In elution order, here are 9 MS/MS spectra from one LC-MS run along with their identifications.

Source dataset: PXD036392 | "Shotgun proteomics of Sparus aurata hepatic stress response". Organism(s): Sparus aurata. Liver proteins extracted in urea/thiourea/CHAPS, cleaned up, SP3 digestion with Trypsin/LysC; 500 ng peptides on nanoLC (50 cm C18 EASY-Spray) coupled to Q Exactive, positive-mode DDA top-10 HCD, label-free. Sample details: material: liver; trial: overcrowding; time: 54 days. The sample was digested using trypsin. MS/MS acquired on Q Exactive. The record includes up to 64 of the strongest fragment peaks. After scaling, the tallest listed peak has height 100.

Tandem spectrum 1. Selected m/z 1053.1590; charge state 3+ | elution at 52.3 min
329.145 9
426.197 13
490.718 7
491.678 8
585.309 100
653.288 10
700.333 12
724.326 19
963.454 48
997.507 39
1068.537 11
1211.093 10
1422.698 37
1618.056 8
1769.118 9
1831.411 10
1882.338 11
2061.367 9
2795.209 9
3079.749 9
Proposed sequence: ESLGHEAPAAPSEETTQPQEAPTVDPGQQR
How sure: 0.90
Mods: none | Backbone bonds with an ion: 8 of 29 | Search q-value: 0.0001
Ions assigned: internal-QEA 329.145, internal-PQEA 426.197, y5 585.309, b6 653.288, y6 700.333, b7 724.326, b10 963.454, y9 997.507, y10 1068.537, y13 1422.698

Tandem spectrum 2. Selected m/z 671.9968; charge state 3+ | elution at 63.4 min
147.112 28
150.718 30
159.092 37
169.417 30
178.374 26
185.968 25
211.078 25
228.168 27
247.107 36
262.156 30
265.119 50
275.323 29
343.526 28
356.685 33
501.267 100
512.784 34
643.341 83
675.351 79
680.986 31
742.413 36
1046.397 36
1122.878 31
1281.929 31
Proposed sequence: VKEEAEWVGDEVAAPAADK
How sure: 0.90
Mods: none | Backbone bonds with an ion: 5 of 18 | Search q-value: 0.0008
Ions assigned: y1 147.112, imm W 159.092, b2 228.168, y5 501.267, y7 643.341, y8 742.413

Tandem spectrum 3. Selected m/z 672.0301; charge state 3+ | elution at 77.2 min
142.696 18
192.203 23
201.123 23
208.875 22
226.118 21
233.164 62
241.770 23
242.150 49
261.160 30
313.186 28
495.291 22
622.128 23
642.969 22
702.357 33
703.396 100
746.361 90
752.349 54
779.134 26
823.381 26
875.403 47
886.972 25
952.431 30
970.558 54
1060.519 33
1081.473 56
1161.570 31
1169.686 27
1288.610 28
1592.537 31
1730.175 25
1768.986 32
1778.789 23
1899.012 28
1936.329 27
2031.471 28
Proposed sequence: AGIAVTVAGLTGKEPVQC[+57.0215]SR
How sure: 0.90
Mods: carbamidomethylation on C18 | Backbone bonds with an ion: 6 of 19 | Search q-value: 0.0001
Ions assigned: b3 242.150, b4 313.186, b6-H2O 495.291, y6 746.361, y7 875.403, y17^2 886.972, y9 1060.519, y10 1161.570

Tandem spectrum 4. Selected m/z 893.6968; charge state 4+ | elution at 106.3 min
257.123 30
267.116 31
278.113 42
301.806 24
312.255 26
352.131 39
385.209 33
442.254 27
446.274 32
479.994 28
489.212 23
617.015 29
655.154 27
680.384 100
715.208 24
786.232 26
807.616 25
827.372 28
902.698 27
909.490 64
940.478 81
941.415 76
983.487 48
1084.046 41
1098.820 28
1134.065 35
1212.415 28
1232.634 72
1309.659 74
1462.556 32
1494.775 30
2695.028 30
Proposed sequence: MYGAQIYNPAPVTSLSPTADGKWDVQTPHGTIR
How sure: 0.90
Mods: none | Backbone bonds with an ion: 10 of 32 | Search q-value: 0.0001
Ions assigned: internal-GAQ 257.123, a2 267.116, internal-YN 278.113, b3 352.131, internal-PVTS 385.209, y4 446.274, y6 680.384, b7 827.372, y8 909.490, b8 941.415, y18^2 983.487, y21^2 1134.065, y11 1309.659, y13 1494.775

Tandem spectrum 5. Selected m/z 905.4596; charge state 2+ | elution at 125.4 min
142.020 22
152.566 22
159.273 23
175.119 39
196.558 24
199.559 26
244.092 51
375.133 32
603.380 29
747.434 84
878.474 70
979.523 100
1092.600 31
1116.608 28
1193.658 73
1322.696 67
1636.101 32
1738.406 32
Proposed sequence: GGEMIETLTMGSTTLIR
How sure: 0.99
Mods: none | Backbone bonds with an ion: 10 of 16 | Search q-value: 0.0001
Ions assigned: y1 175.119, b3 244.092, b4 375.133, y5 603.380, y7 747.434, y8 878.474, y9 979.523, y10 1092.600, y11 1193.658, y12 1322.696

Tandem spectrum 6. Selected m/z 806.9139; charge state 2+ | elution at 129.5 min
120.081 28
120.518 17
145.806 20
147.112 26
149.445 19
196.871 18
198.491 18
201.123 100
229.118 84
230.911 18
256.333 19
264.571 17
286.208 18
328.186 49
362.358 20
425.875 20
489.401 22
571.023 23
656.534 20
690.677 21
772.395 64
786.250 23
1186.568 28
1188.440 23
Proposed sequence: DIVVGDELPDWVGAK
How sure: 0.90
Mods: none | Backbone bonds with an ion: 5 of 14 | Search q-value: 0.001
Ions assigned: y1 147.112, a2 201.123, b2 229.118, b3 328.186, y7 772.395, y11 1186.568

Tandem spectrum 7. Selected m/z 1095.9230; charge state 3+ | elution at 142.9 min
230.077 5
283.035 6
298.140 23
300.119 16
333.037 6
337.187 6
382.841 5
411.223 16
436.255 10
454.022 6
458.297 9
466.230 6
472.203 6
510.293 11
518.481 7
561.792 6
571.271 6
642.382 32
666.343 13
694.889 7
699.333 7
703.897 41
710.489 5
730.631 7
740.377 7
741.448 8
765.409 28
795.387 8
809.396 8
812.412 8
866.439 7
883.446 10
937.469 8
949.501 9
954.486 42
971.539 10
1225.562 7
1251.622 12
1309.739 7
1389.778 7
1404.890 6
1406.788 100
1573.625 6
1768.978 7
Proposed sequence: QEVDVQIAAPAELVTESVPPAAVTEVPSPLTK
How sure: 0.90
Mods: none | Backbone bonds with an ion: 13 of 31 | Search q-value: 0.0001
Ions assigned: internal-PAE 298.140, internal-PPAA 337.187, internal-PAEL 411.223, internal-PPAAV 436.255, y4 458.297, b4 472.203, internal-PAELV 510.293, b5 571.271, y6 642.382, y14-H2O^2 694.889, b6 699.333, y14^2 703.897, y7 741.448, b7-NH3 795.387, b7 812.412, b8 883.446, b9-NH3 937.469, b9 954.486, y9 971.539, b12 1251.622, y13 1309.739, y14 1406.788

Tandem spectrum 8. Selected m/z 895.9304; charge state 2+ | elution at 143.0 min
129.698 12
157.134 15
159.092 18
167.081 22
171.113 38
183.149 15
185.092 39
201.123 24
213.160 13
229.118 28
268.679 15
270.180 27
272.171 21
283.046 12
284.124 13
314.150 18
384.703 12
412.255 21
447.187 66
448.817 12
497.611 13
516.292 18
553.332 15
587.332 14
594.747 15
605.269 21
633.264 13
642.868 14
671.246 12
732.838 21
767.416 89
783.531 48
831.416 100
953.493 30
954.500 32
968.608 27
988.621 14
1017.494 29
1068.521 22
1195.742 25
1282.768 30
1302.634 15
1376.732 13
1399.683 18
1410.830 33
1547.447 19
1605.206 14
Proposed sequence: LDVPSFDWPM[+15.9949]APFPR
How sure: 0.90
Mods: oxidation on M10 | Backbone bonds with an ion: 6 of 14 | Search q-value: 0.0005
Ions assigned: imm W 159.092, a2 201.123, b2 229.118, y2 272.171, internal-PSFD 447.187, y4 516.292, y5 587.332, internal-PSFDW 633.264, y7-CH4SO 767.416, y7 831.416, y8-CH4SO 953.493, y8-CH4SO M+1 954.500, y8 1017.494, y9-CH4SO 1068.521, y12-CH4SO 1399.683

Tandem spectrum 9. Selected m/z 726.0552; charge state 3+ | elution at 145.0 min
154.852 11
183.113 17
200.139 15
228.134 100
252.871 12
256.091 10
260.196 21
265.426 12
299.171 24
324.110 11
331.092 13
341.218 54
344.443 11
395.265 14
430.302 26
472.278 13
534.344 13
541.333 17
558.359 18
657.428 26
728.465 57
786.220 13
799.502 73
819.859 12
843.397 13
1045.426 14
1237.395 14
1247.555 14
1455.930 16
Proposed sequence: LNLVGSEDYGDTLAAVQGLLK
How sure: 0.90
Mods: none | Backbone bonds with an ion: 8 of 20 | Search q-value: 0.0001
Ions assigned: a2 200.139, b2 228.134, y2 260.196, internal-AVQ 299.171, b3 341.218, y4 430.302, y5-NH3 541.333, y5 558.359, y6 657.428, y7 728.465, y8 799.502